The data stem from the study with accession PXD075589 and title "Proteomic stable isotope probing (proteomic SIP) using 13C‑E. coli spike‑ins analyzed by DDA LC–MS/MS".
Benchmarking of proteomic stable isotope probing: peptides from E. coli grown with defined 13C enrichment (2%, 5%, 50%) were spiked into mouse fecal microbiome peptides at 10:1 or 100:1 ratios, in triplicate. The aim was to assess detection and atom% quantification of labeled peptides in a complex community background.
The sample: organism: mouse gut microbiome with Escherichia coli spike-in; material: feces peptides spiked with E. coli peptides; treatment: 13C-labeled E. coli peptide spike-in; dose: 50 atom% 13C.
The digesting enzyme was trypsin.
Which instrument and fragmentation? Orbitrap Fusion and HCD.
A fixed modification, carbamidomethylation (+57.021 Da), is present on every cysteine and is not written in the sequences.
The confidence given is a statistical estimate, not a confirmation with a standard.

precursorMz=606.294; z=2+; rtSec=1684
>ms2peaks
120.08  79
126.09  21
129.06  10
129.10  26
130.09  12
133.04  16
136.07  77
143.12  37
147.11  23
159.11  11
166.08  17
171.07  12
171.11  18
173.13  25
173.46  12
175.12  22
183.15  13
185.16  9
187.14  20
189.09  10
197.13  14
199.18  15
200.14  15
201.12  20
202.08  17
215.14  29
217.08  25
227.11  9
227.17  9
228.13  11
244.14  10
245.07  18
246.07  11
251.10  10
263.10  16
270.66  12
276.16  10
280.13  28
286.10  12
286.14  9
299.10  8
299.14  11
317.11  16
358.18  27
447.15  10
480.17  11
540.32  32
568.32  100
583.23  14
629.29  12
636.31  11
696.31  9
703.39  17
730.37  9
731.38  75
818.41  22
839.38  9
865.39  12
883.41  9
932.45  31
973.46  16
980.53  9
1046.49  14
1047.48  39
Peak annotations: 568.32 -> b5, 120.08 -> imm F, 136.07 -> imm Y, 731.38 -> b6, 540.32 -> a5, 932.45 -> b8, 280.13 -> y2, 358.18 -> b3, 818.41 -> b7, 703.39 -> a6, 166.08 -> y1, 263.10 -> y2-NH3, 1046.49 -> b9, 244.14 -> b2, 227.11 -> b2-NH3
Shortlist:
  SRNPIYSNNF (firm, 99%)
Backbone bonds with an ion: 7 of 9
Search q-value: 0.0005
Observed mass: 1210.573 Da